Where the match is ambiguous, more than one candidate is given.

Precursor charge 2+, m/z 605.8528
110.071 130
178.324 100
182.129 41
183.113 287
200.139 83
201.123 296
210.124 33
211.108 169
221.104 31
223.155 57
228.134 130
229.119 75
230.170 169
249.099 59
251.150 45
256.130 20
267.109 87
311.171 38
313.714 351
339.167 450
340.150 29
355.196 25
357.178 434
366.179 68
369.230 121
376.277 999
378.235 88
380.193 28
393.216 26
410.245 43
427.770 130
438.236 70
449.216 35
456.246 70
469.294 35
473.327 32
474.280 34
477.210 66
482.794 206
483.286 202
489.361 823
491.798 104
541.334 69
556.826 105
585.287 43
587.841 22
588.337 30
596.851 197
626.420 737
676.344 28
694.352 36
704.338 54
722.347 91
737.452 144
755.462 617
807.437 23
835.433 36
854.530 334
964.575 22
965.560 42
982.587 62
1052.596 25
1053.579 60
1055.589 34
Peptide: EVQVEHIK(tmt)
Certainty: almost certain, 99%
Modified residues: a TMT 6/10/11-plex tag on K8 | Calculated mass: 1209.6920 Da | Matched intensity: 84% | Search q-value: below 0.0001 | Protein match: Carboxymethylenebutenolidase homolog (CMBL, Q96DG6) | Species: Homo sapiens | Measured neutral mass: 1209.691 Da | Order not shown by the fragments: none
Identified fragments: 376.277 is y1, 489.361 is y2, 626.420 is y3, 755.462 is y4, 339.167 is b3-18, 357.178 is b3, 854.530 is y5, 201.123 is a2, 482.794 is y6-18(2+), 483.286 is y6-17(2+), 596.851 is precursor-18(2+), 211.108 is b2-18, 230.170 is tag ion, 737.452 is y4-18, 228.134 is VQ internal, 110.071 is H immonium, 427.770 is y5(2+), 369.230 is y4-18(2+), 491.798 is y6(2+), 722.347 is b6, 378.235 is y4(2+), 267.109 is EH internal, 200.139 is VQ-28 internal, 229.119 is b2, 438.236 is b4-18, 456.246 is b4, 541.334 is y7(2+), 366.179 is VEH internal, 982.587 is y6, 249.099 is EH-18 internal, 223.155 is HI-28 internal, 704.338 is b6-18, 251.150 is HI internal, 585.287 is b5, 965.560 is y6-17, 835.433 is b7, 694.352 is a6, 340.150 is b3-17, 380.193 is EHI internal, 807.437 is a7, 964.575 is y6-18

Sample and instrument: Species: Homo sapiens. Recorded for this sample: material: cultured cells. Peptides were produced with trypsin as the protease. Instrument: Orbitrap Fusion Lumos; fragmentation: HCD.